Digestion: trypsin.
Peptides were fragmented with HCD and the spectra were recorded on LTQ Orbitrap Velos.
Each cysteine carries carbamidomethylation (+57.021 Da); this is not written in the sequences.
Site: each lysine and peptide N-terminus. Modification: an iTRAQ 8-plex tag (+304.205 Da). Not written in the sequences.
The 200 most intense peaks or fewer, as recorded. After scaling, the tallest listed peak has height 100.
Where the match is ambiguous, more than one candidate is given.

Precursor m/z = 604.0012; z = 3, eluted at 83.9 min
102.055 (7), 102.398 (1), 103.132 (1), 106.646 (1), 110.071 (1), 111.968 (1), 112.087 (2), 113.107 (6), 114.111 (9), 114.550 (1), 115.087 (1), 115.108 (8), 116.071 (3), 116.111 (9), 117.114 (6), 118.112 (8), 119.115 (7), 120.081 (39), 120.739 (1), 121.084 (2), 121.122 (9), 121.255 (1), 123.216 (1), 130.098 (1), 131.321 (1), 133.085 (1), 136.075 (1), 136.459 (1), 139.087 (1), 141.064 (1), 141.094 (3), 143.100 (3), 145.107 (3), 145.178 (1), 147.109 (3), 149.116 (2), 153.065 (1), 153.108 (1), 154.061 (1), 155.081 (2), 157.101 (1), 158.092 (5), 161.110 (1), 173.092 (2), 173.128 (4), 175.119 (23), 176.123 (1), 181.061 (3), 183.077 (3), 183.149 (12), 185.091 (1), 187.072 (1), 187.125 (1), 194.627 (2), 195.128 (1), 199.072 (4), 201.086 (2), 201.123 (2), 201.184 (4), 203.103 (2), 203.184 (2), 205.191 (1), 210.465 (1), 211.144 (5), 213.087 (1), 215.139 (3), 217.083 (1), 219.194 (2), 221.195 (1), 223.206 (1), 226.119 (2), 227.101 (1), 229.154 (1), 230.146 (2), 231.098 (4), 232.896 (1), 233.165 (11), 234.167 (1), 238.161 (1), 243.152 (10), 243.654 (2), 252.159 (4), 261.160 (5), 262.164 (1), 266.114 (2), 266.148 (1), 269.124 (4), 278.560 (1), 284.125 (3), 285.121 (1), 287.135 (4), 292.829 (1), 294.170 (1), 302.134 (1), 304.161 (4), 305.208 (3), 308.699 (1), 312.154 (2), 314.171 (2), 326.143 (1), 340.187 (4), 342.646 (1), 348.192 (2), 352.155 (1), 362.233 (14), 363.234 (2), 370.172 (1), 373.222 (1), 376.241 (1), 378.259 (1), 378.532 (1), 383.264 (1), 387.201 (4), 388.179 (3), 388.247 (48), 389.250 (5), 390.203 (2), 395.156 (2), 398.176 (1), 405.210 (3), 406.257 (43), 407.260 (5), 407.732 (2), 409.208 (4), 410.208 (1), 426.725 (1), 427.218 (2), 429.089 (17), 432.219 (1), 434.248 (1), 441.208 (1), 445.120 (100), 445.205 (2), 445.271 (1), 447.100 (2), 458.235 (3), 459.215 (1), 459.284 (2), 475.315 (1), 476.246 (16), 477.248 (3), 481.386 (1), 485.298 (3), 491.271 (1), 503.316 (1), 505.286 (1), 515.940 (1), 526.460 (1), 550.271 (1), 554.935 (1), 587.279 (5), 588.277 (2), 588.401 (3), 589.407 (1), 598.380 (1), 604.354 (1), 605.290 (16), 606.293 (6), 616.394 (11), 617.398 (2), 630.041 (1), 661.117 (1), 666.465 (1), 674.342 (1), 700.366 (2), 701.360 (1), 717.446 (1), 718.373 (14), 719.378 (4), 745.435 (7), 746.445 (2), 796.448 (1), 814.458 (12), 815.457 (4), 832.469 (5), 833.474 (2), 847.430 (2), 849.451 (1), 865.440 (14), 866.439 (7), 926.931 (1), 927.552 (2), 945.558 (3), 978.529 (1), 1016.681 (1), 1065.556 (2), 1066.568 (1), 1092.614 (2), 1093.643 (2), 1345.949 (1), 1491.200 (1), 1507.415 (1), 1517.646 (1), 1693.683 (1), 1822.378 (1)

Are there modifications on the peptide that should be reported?
Negative.

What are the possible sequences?
#1 TPIESLFIEATER, 99%

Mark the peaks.
102.055 = imm(E), 112.087 = imm(R-NH3), 113.107 = reporter, 114.111 = reporter, 115.108 = reporter, 116.111 = reporter, 117.114 = reporter, 118.112 = reporter, 119.115 = reporter, 121.122 = reporter, 158.092 = y1-NH3, 175.119 = y1, 176.123 = y1 M+1, 203.103 = y3++, 284.125 = internal-EAT-H2O, 287.135 = y2-NH3, 302.134 = internal-EAT, 304.161 = y2, 305.208 = whole tag, 314.171 = internal-IEA, 340.187 = internal-PIE, 348.192 = internal-SLF, 378.259 = a1, 387.201 = y3-H2O, 388.179 = y3-NH3, 390.203 = internal-FIE, 405.210 = y3, 406.257 = b1, 407.260 = b1 M+1, 427.218 = internal-PIES, 458.235 = y4-H2O, 459.215 = y4-NH3, 475.315 = a2, 476.246 = y4, 477.248 = y4 M+1, 485.298 = b2-H2O, 503.316 = b2, 587.279 = y5-H2O, 588.277 = y5-H2O M+1, 588.401 = a3, 589.407 = a3 M+1, 598.380 = b3-H2O, 616.394 = b3, 617.398 = b3 M+1, 700.366 = y6-H2O, 701.360 = y6-NH3, 717.446 = a4, 718.373 = y6, 719.378 = y6 M+1, 745.435 = b4, 746.445 = b4 M+1, 814.458 = b5-H2O, 815.457 = b5-H2O M+1, 832.469 = b5, 833.474 = b5 M+1, 847.430 = y7-H2O, 865.440 = y7, 866.439 = y7 M+1, 927.552 = b6-H2O, 945.558 = b6, 978.529 = y8, 1065.556 = y9, 1066.568 = y9 M+1, 1092.614 = b7

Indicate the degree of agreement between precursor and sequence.
Calc. m/z 604.0015, error -0.5 ppm.

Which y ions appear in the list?
y1, y2, y3, y4, y6, y7, y8 and y9.

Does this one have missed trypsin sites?
None were missed.

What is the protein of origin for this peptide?
Unconventional myosin-IXb (Myo9b, Q63358, Rattus norvegicus), residues 1491 to 1503.